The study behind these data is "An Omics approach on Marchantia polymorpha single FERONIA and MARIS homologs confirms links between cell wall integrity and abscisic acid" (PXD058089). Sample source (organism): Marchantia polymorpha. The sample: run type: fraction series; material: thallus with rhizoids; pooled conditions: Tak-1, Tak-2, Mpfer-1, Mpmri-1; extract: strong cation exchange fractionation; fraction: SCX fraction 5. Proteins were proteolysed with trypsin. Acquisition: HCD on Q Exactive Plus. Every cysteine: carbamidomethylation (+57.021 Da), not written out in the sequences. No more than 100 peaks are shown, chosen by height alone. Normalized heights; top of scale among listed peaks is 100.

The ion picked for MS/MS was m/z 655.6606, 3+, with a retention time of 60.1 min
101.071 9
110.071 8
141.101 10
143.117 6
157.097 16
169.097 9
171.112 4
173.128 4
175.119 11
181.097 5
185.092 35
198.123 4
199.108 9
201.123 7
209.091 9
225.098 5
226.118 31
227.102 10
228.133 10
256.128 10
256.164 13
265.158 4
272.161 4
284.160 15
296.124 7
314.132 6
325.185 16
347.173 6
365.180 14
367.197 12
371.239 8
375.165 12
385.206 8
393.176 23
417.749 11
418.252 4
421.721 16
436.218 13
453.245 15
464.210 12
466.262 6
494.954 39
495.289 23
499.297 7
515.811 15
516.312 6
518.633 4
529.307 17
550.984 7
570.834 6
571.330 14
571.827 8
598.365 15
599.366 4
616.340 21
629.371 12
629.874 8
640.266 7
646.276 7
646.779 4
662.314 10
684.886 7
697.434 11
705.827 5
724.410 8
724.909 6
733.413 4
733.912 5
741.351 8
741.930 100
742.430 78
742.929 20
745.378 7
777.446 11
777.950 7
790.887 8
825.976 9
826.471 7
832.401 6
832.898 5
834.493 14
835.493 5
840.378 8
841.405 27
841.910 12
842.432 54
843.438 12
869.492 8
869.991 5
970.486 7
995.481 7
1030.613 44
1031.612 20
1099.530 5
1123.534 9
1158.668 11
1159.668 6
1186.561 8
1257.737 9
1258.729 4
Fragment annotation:
  175.12 y1
  529.31 y5
  265.16 y5(2+)
  616.34 y6
  745.38 y7
  842.43 y8
  421.72 y8(2+)
  970.49 y9
  1099.53 y10
  1186.56 y11
  662.31 y12(2+)
  705.83 y13(2+)
  741.35 y14(2+)
  790.89 y15(2+)
  841.41 y16(2+)
  185.09 b2
  284.16 b3
  385.21 b4
  995.48 b10
  1123.53 b11
  832.40 y16-18(2+)
  367.20 b4-18
  466.26 b5-18
  157.10 a2
  256.16 a3
  272.16 int AVT
  101.07 imm Q
  110.07 imm H
  832.90 y16-18(2+) 13C
  841.91 y16(2+) 13C
  843.44 y8 13C
Proposed peptide: [Acetyl]-AAVTVASHSEQPESPGLSR (prob. 0.99)
PTMs: acetylation on the N-terminus | Chemical formula: C82H133N25O31 | Monoisotopic mass: 1963.9599 Da | Precursor mass error: +0.0 ppm | Share of listed intensity explained: 31% | Cleavages seen: 14 of 18 | Residues whose order the peaks leave open: A1-A2, P15-S18
Probably co-isolated: EPSPAPQVQPVHVVQPVR, 3+, precursor 655.36. Ions: b2 227.10, b3 314.13, y3 371.24, y4 499.30, y5 598.37, y6 697.43, y7 834.49, y9 1030.61, y10 1158.67, y11 1257.74